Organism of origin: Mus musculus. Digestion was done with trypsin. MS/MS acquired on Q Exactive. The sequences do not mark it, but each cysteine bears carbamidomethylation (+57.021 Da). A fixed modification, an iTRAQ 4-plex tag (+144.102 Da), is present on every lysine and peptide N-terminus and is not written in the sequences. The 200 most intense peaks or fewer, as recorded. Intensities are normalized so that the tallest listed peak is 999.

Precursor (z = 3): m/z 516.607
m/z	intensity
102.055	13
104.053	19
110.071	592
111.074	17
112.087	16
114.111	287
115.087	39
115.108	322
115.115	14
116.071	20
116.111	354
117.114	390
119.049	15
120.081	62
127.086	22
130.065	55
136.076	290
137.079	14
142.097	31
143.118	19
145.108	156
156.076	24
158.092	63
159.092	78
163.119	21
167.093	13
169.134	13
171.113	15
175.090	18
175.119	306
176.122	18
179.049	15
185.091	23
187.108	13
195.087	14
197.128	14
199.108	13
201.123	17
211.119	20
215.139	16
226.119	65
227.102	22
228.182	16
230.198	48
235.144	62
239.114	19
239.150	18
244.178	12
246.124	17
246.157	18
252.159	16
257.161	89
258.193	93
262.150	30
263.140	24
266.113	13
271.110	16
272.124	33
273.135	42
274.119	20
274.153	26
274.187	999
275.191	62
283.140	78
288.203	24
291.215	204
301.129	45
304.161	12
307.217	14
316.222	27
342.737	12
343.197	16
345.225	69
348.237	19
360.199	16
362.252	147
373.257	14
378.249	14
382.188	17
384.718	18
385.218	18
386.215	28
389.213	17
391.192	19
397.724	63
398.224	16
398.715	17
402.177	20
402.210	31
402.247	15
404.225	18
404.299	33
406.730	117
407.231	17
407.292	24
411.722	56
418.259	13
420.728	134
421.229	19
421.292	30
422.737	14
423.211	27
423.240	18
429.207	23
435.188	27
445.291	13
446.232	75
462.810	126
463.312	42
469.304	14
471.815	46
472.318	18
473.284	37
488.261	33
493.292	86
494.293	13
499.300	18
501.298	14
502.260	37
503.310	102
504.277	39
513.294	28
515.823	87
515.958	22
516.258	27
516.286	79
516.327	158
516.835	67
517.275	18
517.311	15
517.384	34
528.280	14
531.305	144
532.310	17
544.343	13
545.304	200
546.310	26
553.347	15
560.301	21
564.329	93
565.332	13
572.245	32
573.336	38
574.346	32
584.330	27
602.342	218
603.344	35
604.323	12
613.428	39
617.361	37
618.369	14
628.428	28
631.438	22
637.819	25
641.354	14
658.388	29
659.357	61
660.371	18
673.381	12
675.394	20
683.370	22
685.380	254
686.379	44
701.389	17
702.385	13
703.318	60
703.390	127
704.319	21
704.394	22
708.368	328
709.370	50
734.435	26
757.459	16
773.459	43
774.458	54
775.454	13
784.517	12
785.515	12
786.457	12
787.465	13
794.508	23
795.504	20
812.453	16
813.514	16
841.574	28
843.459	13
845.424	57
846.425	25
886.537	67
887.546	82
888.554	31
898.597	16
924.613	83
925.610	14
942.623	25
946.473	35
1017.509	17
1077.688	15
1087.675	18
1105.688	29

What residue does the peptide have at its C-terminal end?
That is arginine (R).

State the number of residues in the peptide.
12 amino acid residues.

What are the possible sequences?
LSWATHYVGDVR
Estimated confidence: firm, 99%
Runners-up: none close

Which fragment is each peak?
110.07 = imm. H; 111.07 = imm. H iso1; 112.09 = imm. R-NH3; 114.11 = tag reporter; 115.11 = tag reporter; 115.12 = tag reporter; 116.11 = tag reporter; 117.11 = tag reporter; 136.08 = imm. Y; 137.08 = imm. Y iso1; 145.11 = cleaved tag; 158.09 = y1-NH3+; 159.09 = imm. W; 175.12 = y1+; 176.12 = y1+ iso1; 211.12 = int(TH-CO); 230.20 = a1+; 235.14 = int(YV-CO); 239.11 = int(TH); 246.12 = int(SW-CO); 257.16 = y2-NH3+; 258.19 = b1+; 263.14 = int(YV); 272.12 = int(VGD); 273.14 = int(HY-CO); 274.12 = int(SW); 274.19 = y2+; 275.19 = y2+ iso1; 301.13 = int(HY); 345.23 = b2+; 389.21 = y3+; 402.18 = int(THY); 411.72 = b6-H2O++; 420.73 = b6++; 421.23 = b6++ iso1; 429.21 = y4-NH3+; 435.19 = int(YVGD); 446.23 = y4+; 502.26 = b7++; 503.31 = a3+; 513.29 = b3-H2O+; 528.28 = y5-NH3+; 531.31 = b3+; 532.31 = b3+ iso1; 545.30 = y5+; 546.31 = y5+ iso1; 574.35 = a4+; 584.33 = b4-H2O+; 602.34 = b4+; 603.34 = b4+ iso1; 637.82 = b10++; 675.39 = a5+; 685.38 = b5-H2O+; 686.38 = b5-H2O+ iso1; 703.39 = b5+; 704.39 = b5+ iso1; 708.37 = y6+; 709.37 = y6+ iso1; 845.42 = y7+; 846.43 = y7+ iso1; 946.47 = y8+; 1017.51 = y9+